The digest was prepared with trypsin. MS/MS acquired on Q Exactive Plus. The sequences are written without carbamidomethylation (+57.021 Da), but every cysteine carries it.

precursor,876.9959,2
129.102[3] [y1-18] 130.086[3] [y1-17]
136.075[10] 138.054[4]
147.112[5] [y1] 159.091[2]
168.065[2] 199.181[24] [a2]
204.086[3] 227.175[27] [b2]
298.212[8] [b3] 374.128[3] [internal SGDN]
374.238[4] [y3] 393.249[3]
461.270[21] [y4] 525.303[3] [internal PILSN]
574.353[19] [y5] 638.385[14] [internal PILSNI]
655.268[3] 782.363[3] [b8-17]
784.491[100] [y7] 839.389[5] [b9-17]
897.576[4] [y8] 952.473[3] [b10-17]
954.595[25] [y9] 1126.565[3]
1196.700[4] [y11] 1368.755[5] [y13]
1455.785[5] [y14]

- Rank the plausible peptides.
  ILASGDNQGIPILSNIK
Confidence: 0.99

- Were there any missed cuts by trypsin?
  No missed sites.

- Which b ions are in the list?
  b2 and b3.

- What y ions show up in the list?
  y1, y3, y4, y5, y7, y8, y9, y11, y13 and y14.

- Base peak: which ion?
  Identity of m/z 784.491: y7 - the last 7 residues (PILSNIK), charge 1+.